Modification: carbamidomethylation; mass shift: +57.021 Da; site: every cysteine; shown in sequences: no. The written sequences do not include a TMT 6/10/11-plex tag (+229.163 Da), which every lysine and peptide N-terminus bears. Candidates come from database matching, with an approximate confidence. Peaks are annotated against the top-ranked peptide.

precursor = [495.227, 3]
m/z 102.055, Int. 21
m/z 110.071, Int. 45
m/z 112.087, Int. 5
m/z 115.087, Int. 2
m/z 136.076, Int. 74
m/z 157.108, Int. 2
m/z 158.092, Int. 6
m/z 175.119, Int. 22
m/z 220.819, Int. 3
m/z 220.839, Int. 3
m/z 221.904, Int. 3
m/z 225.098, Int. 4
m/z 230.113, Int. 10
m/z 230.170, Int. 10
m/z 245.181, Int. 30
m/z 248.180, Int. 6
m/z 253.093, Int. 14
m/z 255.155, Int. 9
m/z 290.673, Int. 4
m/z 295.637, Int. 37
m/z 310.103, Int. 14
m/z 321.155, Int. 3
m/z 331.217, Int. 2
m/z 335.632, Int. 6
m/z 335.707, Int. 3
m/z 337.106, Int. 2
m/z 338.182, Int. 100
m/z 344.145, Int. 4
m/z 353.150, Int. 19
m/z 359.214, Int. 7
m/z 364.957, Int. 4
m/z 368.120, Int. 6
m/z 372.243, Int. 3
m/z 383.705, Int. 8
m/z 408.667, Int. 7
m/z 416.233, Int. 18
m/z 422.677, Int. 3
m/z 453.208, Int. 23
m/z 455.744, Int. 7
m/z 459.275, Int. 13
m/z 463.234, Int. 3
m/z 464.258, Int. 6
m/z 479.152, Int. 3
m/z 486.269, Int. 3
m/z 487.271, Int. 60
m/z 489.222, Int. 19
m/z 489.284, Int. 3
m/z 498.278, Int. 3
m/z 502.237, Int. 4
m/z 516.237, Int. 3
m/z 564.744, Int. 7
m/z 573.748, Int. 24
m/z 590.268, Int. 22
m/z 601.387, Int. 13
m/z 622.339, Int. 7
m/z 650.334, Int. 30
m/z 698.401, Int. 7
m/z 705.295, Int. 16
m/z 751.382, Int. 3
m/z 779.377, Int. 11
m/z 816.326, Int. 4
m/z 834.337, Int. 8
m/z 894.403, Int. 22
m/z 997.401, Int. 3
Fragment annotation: 175.119 [y1], 338.182 [y2], 453.208 [y3], 590.268 [y4], 295.637 [y4++], 705.295 [y5], 353.150 [y5++], 834.337 [y6], 997.401 [y7], 359.214 [b1], 416.233 [b2], 487.271 [b3], 650.334 [b4], 779.377 [b5], 894.403 [b6], 516.237 [b7++], 573.748 [b8++], 157.108 [y1-H2O], 158.092 [y1-NH3], 321.155 [y2-NH3], 344.145 [y5-H2O++], 816.326 [y6-H2O], 408.667 [y6-H2O++], 564.744 [b8-H2O++], 331.217 [a1], 459.275 [a3], 622.339 [a4], 751.382 [a5], 489.222 [parent-H2O+++], 225.098 [int. DH-CO], 253.093 [int. DH], 368.120 [int. DHD], 102.055 [imm E], 110.071 [imm H], 112.087 [imm R-NH3], 136.076 [imm Y], 230.170 [cleaved tag]
Peptide call: EGAYEDHDYR (0.99)
PTMs: only the fixed ones
Formula: C61[13C]4H91N16[15N]O23
Monoisotopic mass: 1482.6578 Da
Explained intensity: 80%
Bond coverage: 9 of 9
Precursor neutral mass: 1482.659 Da
Residues the ladder does not order: none

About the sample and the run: Species: Oceanidesulfovibrio marinus. Experimental condition: run type: fraction series; strain: CS1; material: cells. The digesting enzyme was trypsin. These are HCD spectra acquired on Q Exactive Plus.